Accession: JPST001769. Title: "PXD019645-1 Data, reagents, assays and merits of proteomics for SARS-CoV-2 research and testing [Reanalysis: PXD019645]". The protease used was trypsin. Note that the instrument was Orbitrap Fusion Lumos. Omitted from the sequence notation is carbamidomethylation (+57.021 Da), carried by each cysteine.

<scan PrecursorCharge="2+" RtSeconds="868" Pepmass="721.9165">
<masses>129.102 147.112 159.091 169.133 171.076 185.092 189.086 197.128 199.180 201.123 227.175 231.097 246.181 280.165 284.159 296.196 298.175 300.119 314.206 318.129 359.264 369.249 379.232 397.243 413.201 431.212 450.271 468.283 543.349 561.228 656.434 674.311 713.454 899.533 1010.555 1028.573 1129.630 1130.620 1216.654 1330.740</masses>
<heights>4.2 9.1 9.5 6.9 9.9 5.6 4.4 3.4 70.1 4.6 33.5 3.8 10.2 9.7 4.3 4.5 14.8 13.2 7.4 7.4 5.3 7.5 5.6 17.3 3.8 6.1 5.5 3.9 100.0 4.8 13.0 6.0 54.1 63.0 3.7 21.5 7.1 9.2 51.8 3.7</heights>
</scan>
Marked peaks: 147.112 [y(1)], 246.181 [y(2)], 359.264 [y(3)], 543.349 [y(5)], 656.434 [y(6)], 713.454 [y(7)], 899.533 [y(8)], 450.271 [y(8) 2+], 1028.573 [y(9)], 1129.630 [y(10)], 1216.654 [y(11)], 227.175 [b(2)], 314.206 [b(3)], 129.102 [y(1)-H2O], 1010.555 [y(9)-H2O], 296.196 [b(3)-H2O], 397.243 [b(4)-H2O], 199.180 [a(2)], 171.076 [internal ST-H2O], 185.092 [internal PS], 189.086 [internal ST], 201.123 [internal LS], 231.097 [internal TE], 280.165 [internal LPS-H2O], 298.175 [internal LPS], 300.119 [internal STE-H2O], 318.129 [internal STE], 431.212 [internal LSTE], 159.091 [imm(W)]
Ranked matches:
1) LLSTEWGLPSIVK | near certain
Modified residues: none
Molecular formula: C68H111N15O19
Theoretical neutral mass: 1441.8181 Da
Cleavages seen: 10 of 12
Neutral mass: 1441.818 Da
Order not shown by the fragments: P9-S10